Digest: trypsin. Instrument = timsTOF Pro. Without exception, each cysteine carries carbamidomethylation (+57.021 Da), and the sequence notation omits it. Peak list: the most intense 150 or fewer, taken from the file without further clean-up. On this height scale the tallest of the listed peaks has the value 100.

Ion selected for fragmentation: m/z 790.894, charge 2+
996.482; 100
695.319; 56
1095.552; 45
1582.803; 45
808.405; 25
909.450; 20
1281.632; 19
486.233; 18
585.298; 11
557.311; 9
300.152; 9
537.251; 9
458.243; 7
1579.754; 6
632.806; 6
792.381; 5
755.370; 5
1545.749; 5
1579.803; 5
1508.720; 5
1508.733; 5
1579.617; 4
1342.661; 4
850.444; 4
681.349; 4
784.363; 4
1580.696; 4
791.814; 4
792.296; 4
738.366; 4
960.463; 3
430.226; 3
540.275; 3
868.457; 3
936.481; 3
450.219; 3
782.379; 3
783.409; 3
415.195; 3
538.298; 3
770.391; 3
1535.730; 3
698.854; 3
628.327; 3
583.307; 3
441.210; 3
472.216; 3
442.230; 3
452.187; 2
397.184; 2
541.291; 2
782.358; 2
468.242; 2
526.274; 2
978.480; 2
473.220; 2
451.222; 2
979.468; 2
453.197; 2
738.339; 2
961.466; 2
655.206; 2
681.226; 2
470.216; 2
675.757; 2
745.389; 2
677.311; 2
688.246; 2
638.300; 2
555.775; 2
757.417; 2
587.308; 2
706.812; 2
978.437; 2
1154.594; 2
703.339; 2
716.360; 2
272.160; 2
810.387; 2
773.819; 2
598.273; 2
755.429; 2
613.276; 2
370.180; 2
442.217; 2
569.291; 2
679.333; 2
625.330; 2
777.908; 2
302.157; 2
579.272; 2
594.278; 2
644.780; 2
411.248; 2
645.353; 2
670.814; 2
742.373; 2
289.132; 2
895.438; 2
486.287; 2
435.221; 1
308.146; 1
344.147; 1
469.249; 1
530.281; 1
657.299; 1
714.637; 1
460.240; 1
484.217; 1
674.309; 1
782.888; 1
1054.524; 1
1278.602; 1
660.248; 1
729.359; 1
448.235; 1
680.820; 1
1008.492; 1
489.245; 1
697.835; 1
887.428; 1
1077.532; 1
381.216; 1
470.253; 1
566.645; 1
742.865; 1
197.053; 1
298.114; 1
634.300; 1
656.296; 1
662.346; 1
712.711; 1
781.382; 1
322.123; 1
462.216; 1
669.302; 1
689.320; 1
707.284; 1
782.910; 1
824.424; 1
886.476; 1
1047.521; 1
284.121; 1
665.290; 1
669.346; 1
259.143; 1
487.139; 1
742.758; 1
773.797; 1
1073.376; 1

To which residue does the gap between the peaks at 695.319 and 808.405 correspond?
Spacing 113.086 -> leucine or isoleucine (L/I), residue mass 113.084.

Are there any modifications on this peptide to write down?
No, none to report.

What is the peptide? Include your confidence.
* GLEWVSTIGTSSSEK	99%

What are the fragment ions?
450.219 → y4
537.251 → y5
638.300 → y6
695.319 → y7
808.405 → y8
909.450 → y9
996.482 → y10
1095.552 → y11
1281.632 → y12
300.152 → b3
486.233 → b4
585.298 → b5
677.311 → y7-H2O
978.480 → y10-H2O
1077.532 → y11-H2O
632.806 → y12-NH3++
755.370 → b7-H2O
868.457 → b8-H2O
272.160 → a3
557.311 → a5
782.379 → p-NH3++
397.184 → int EWV-H2O
415.195 → int EWV
782.888 → p-NH3++ isotope

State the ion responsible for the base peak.
Identity of m/z 996.482: y10 - the last 10 residues (STIGTSSSEK), charge 1+.